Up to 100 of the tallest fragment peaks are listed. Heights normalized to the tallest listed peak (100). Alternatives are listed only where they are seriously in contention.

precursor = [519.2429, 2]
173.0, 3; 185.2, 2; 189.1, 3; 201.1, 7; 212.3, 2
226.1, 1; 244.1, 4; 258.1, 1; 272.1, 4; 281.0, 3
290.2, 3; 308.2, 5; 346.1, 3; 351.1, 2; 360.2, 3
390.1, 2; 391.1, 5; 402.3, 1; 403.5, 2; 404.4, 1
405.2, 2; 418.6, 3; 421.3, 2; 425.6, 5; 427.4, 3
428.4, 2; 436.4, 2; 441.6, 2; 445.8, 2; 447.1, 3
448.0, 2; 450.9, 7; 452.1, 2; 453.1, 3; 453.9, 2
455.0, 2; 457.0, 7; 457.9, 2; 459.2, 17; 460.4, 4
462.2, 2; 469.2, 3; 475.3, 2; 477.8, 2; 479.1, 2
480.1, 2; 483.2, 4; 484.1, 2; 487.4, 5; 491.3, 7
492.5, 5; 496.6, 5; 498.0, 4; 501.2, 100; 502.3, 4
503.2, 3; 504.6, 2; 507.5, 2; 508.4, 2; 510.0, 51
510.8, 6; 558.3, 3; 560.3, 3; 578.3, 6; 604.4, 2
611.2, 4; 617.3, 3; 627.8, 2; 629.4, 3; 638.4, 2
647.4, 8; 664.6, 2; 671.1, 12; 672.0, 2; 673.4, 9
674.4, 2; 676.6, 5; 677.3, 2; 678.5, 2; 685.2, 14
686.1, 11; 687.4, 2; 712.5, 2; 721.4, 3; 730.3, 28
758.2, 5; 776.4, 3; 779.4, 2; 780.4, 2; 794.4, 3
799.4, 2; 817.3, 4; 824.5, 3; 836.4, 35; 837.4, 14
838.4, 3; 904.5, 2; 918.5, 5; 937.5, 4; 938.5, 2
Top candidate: NEFPEISTT
Certainty: high
Other contenders: none
Molecular formula: C45H68N10O18 | Monoisotopic mass: 1036.4713 Da | Mass error: -0.1 ppm | Cleavages seen: 5 of 8 | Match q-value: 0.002 | Precursor neutral mass: 1036.471 Da | Termini: one end was not made by the enzyme
Fragment ions: b_2 244.1, y_3-H2O 290.2, y_3 308.2, b_3 391.1, prec-H2O^2 510.0, b_5 617.3, y_6 647.4, b_6 730.3, y_7-H2O 776.4, y_7 794.4, b_8 918.5

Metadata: The sample: organism: Bacillus subtilis; strain: 168 trp+; material: cells; extract: Arg-C digest; method: LTQ Orbitrap Elite, CID. Note that fragmentation was by CID. MS2 resolution: low (0.5 m/z tolerance).